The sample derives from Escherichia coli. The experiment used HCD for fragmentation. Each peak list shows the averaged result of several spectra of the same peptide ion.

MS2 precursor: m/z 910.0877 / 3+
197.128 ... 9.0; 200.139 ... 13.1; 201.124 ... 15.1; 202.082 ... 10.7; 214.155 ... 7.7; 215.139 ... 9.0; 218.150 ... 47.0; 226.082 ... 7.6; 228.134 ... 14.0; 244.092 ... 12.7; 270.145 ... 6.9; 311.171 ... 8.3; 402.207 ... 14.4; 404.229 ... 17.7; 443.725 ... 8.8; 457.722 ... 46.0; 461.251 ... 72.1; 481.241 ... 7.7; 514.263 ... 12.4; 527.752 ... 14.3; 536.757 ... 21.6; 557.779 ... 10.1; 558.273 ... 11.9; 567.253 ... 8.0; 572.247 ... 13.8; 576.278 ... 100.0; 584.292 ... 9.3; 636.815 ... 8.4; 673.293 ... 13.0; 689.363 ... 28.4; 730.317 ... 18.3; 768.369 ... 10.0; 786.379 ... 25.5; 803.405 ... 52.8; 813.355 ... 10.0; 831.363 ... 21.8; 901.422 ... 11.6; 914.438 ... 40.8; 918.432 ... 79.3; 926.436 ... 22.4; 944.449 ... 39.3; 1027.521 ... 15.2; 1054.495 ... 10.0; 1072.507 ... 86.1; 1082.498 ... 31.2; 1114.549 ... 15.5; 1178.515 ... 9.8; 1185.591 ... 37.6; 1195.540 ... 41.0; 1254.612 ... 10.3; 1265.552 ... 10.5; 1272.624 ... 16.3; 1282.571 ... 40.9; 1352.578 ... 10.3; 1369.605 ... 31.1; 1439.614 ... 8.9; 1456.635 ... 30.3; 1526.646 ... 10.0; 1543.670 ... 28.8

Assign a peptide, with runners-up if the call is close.
SAPSSHYTLQLSSSSNYDNLN[+0.9840]GWAK
P(correct): 99%

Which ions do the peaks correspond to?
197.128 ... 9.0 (internal TL-H2O); 200.139 ... 13.1 (y2-H2O); 201.124 ... 15.1 (y2-NH3); 202.082 ... 10.7 (internal SN); 214.155 ... 7.7 (unknown); 215.139 ... 9.0 (internal TL); 218.150 ... 47.0 (y2); 226.082 ... 7.6 (unknown); 228.134 ... 14.0 (a3); 244.092 ... 12.7 (unknown); 270.145 ... 6.9 (unknown); 311.171 ... 8.3 (unknown); 402.207 ... 14.4 (y7 2+); 404.229 ... 17.7 (y3); 443.725 ... 8.8 (unknown); 457.722 ... 46.0 (unknown); 461.251 ... 72.1 (y4); 481.241 ... 7.7 (unknown); 514.263 ... 12.4 (unknown); 527.752 ... 14.3 (b10-H2O 2+); 536.757 ... 21.6 (b10 2+); 557.779 ... 10.1 (unknown); 558.273 ... 11.9 (unknown); 567.253 ... 8.0 (b6); 572.247 ... 13.8 (internal PSSHY); 576.278 ... 100.0 (y5); 584.292 ... 9.3 (b11-H2O 2+); 636.815 ... 8.4 (b12 2+); 673.293 ... 13.0 (internal PSSHYT); 689.363 ... 28.4 (y6); 730.317 ... 18.3 (b7); 768.369 ... 10.0 (unknown); 786.379 ... 25.5 (y7-NH3); 803.405 ... 52.8 (y7); 813.355 ... 10.0 (b8-H2O); 831.363 ... 21.8 (b8); 901.422 ... 11.6 (unknown); 914.438 ... 40.8 (unknown); 918.432 ... 79.3 (y8); 926.436 ... 22.4 (b9-H2O); 944.449 ... 39.3 (b9); 1027.521 ... 15.2 (unknown); 1054.495 ... 10.0 (b10-H2O); 1072.507 ... 86.1 (b10); 1082.498 ... 31.2 (unknown); 1114.549 ... 15.5 (unknown); 1178.515 ... 9.8 (y10-NH3); 1185.591 ... 37.6 (b11); 1195.540 ... 41.0 (y10); 1254.612 ... 10.3 (b12-H2O); 1265.552 ... 10.5 (y11-NH3); 1272.624 ... 16.3 (b12); 1282.571 ... 40.9 (y11); 1352.578 ... 10.3 (y12-NH3); 1369.605 ... 31.1 (y12); 1439.614 ... 8.9 (y13-NH3); 1456.635 ... 30.3 (y13); 1526.646 ... 10.0 (y14-NH3); 1543.670 ... 28.8 (y14)

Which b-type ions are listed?
b6, b7, b8, b9, b10, b11 and b12.